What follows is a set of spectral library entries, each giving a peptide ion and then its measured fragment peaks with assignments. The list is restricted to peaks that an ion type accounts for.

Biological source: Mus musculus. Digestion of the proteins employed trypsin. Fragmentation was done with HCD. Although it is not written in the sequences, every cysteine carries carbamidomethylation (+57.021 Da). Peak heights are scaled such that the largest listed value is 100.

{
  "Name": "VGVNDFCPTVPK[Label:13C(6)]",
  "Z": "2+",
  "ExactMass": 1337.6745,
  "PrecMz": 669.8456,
  "ms2": {"120.081": [14, "immonium F"],"129.102": [25, "a2"],"133.043": [6, "immonium C(cam)"],"135.122": [23, "y1-H2O"],"153.133": [18, "y1"],"157.097": [25, "b2"],"201.123": [6, "internal TV"],"214.118": [7, "internal VN"],"230.077": [9, "internal ND"],"232.175": [21, "y2-H2O"],"250.185": [100, "y2"],"256.165": [7, "b3"],"271.140": [7, "internal GVN"],"280.165": [9, "internal PTV-H2O"],"298.176": [8, "internal PTV"],"308.107": [8, "internal FC"],"349.254": [7, "y3"],"377.145": [10, "internal NDF"],"386.167": [7, "internal GVND"],"423.133": [7, "internal DFC"],"537.176": [8, "internal NDFC"],"547.354": [34, "y5"],"707.385": [16, "y6"],"854.453": [19, "y7"],"969.474": [13, "y8"],"1083.522": [17, "y9"]}
}
Match probability: 99%

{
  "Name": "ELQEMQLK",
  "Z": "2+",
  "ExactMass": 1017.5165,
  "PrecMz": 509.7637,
  "ms2": {"101.071": [45, "immonium Q"],"104.053": [15, "immonium M"],"129.102": [23, "y1-H2O"],"130.086": [17, "y1-NH3"],"147.113": [27, "y1"],"215.139": [100, "a2"],"225.123": [20, "b2-H2O"],"243.134": [10, "b2"],"260.197": [26, "y2"],"353.182": [21, "b3-H2O"],"371.139": [12, "internal QEM-H2O"],"371.228": [15, "y3-NH3"],"379.697": [17, "y6-H2O++"],"388.255": [11, "y3"],"389.148": [16, "internal QEM"],"519.296": [30, "y4"],"648.338": [28, "y5"],"759.372": [24, "y6-NH3"],"776.404": [22, "y6"]}
}
Match probability: 99%